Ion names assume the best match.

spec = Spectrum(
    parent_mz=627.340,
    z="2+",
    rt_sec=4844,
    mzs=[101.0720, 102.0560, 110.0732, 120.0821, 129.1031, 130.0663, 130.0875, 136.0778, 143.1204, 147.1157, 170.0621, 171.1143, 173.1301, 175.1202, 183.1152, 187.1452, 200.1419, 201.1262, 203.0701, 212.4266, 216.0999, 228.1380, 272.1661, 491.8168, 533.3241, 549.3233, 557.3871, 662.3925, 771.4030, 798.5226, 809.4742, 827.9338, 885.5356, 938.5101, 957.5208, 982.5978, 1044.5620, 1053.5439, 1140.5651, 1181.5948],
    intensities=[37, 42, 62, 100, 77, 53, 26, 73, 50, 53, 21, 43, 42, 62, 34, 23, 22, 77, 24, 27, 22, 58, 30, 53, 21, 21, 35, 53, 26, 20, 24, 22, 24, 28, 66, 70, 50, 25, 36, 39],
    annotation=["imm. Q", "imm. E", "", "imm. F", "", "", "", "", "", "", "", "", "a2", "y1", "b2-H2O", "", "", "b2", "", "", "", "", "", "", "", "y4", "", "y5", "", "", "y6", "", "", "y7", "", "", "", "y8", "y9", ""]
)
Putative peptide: ISDEFLVQFR (confidence 0.99)
Modifications: none; Share of listed intensity explained: 35%; Backbone bonds with an ion: 7 of 9; Protein: Unconventional myosin-Ib (MYO1B, O43795); Taxon: Homo sapiens

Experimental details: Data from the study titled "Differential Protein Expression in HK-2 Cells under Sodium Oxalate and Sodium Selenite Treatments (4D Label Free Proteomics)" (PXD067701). The specimen is from Homo sapiens. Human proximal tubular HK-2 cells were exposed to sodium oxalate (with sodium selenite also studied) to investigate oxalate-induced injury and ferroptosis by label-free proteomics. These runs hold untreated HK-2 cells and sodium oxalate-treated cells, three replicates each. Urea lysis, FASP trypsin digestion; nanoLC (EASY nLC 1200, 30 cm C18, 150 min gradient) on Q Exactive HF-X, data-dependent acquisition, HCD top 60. Recorded for this sample: strain: HK-2; material: cells. Digestion was done with trypsin. Peptides were fragmented with HCD.